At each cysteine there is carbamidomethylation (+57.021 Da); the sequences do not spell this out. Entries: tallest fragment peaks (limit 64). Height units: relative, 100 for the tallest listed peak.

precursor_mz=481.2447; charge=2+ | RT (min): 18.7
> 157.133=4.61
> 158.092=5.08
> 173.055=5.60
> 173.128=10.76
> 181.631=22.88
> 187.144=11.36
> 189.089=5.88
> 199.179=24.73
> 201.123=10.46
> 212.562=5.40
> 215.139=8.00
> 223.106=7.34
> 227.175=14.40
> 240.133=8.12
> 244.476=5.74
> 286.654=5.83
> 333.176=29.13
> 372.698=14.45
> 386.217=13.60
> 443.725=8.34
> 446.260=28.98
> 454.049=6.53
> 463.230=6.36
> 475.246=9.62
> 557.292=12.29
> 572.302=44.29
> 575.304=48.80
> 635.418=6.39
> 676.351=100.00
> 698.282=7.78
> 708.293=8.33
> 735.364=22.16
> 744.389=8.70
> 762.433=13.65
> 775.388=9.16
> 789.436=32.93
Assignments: 333.176 y3+ +GEK, 446.260 y4+ +I, 575.304 y5+ +E, 676.351 y6+ +T, 789.436 y7+ +L, 173.055 b2+ +GD, 557.292 y5-H2O+, 386.217 y7-H2O++, 443.725 y8-H2O++, 187.144 internal-LT-CO, 215.139 internal-LT
Sequence: GDLTEIGEK
Confidence in the match: very high, 99%
Chemical formula: C40H68N10O17; Intensity explained: 51%; Bonds covered: 5 of 8; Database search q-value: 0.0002; Neutral mass: 960.475 Da; Termini: one end was not made by the enzyme; Order not fixed by the main ion series: G1-D2, G7-K9

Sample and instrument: The origin of the sample is Saccharomyces cerevisiae. Experimental condition: strain: BY4741; material: isolated vacuoles; genotype: wild type; time: stationary phase. Proteins were subjected to digestion with trypsin. Acquisition: HCD on Orbitrap Eclipse.